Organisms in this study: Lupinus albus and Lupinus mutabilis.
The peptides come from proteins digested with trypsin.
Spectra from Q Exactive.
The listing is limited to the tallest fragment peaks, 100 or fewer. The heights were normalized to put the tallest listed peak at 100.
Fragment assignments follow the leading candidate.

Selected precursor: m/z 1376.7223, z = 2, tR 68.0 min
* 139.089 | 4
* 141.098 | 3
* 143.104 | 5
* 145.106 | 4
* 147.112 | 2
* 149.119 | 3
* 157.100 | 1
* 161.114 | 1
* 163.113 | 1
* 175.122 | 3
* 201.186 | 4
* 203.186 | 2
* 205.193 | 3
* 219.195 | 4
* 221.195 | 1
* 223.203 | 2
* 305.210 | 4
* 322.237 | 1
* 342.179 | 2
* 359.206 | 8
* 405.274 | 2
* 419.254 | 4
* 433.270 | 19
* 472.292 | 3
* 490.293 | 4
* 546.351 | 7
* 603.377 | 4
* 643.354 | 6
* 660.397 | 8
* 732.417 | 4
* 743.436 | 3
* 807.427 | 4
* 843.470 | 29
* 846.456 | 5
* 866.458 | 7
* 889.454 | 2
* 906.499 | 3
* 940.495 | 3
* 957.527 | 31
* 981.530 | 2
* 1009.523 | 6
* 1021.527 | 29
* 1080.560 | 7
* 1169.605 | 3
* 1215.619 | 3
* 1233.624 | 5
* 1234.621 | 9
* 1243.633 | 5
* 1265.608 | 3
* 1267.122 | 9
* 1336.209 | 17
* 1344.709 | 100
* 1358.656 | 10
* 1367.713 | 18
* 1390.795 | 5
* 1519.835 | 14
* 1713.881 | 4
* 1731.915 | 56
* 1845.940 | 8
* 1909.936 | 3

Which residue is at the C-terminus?
R (arginine).

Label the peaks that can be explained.
| m/z | ion |
|---|---|
| 175.122 | y1 |
| 305.210 | whole tag |
| 342.179 | y3-NH3 |
| 359.206 | y3 |
| 405.274 | a1 |
| 433.270 | b1 |
| 472.292 | y4 |
| 546.351 | b2 |
| 643.354 | y6 |
| 660.397 | b3 |
| 743.436 | b4-CH4SO |
| 807.427 | b4 |
| 843.470 | y8 |
| 866.458 | y13++ |
| 889.454 | b10-NH3++ |
| 906.499 | b5 |
| 940.495 | y9-H2O |
| 957.527 | b6-CH4SO |
| 1021.527 | b6 |
| 1169.605 | b8-CH4SO |
| 1215.619 | b8-H2O |
| 1233.624 | b8 |
| 1367.713 | p-H2O++ |
| 1390.795 | y10 |
| 1519.835 | y11 |
| 1713.881 | y13-H2O |
| 1731.915 | y13 |

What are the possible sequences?
(itraq8)-QLNM(ox)VDPDEK(itraq8)DSIGNLPSR (99%)

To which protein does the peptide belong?
Peroxiredoxin (LLUT_LOCUS25857, A0AAV1XU52, Lupinus luteus), residues 109 to 127.

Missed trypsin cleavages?
Cleavage did not occur after K10; the total is 1.